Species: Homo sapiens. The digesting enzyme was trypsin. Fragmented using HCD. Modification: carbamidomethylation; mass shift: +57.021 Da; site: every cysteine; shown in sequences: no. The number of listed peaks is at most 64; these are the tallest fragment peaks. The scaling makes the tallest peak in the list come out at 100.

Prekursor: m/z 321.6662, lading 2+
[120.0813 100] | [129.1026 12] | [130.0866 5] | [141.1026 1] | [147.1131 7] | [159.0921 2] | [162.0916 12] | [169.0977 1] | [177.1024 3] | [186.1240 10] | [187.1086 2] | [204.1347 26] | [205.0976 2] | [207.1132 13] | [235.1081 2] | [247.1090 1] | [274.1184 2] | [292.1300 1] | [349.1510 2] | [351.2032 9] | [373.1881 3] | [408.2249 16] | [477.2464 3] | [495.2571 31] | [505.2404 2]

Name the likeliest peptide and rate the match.
1. FSGFGK: very strong, 99%

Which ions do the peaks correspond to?
immonium F at 120.0813 | y1-H2O at 129.1026 | y1-NH3 at 130.0866 | y1 at 147.1131 | int GF-CO at 177.1024 | y2-H2O at 186.1240 | y2-NH3 at 187.1086 | y2 at 204.1347 | int GF at 205.0976 | a2 at 207.1132 | b2 at 235.1081 | b3-H2O at 274.1184 | b3 at 292.1300 | int SGFG at 349.1510 | y3 at 351.2032 | y4 at 408.2249 | y5-H2O at 477.2464 | y5 at 495.2571

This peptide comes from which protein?
Phosphatase and actin regulator 4 (PHACTR4, Q8IZ21), residues 37 to 42.

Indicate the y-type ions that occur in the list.
y1, y2, y3, y4 and y5.